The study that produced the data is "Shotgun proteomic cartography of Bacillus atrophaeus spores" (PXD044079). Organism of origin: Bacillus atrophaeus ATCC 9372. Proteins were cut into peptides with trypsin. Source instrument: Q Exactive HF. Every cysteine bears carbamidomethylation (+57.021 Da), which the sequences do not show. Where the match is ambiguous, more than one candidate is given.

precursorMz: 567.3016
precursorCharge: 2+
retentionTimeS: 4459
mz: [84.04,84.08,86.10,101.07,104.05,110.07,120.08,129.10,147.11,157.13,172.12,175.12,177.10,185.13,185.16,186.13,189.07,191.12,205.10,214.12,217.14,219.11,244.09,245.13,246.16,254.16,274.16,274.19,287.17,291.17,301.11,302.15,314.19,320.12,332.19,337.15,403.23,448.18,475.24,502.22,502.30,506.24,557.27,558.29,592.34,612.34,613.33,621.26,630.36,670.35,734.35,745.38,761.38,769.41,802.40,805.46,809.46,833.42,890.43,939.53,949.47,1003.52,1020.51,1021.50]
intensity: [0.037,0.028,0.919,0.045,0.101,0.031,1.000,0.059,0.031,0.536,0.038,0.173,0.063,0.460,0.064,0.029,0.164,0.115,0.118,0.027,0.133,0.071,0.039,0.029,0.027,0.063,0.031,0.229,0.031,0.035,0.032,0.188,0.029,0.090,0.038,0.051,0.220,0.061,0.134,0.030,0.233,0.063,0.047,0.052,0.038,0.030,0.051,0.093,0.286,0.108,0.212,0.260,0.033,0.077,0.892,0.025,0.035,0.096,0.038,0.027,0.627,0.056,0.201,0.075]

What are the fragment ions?
  175.12 y1 +R
  274.19 y2 +V
  403.23 y3 +E
  502.30 y4 +V
  630.36 y5 +Q
  745.38 y6 +D
  802.40 y7 +G
  949.47 y8 +F
  475.24 y8²⁺
  1020.51 y9 +A
  185.13 b2 +LA
  332.19 b3 +F
  612.34 y5-H2O
  613.33 y5-NH3
  314.19 b3-H2O
  157.13 a2
  558.29 precursor-H2O²⁺
  177.10 internal FG-CO
  191.12 internal AF-CO
  205.10 internal FG
  219.11 internal AF
  244.09 internal DQ
  301.11 internal GDQ
  320.12 internal FGD
  448.18 internal FGDQ
  84.04 immonium E-H2O
  86.10 immonium L/I
  101.07 immonium Q
  120.08 immonium F

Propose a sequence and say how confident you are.
LAFGDQVEVR
Probability correct: 99%
Not ruled out: none

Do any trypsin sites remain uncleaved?
Zero missed sites.

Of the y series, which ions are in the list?
y1, y2, y3, y4, y5, y6, y7, y8 and y9.

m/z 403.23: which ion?
At m/z 403.23 the ion is y3, which denotes the last 3 residues (EVR), charge 1+.

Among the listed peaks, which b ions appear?
b2 and b3.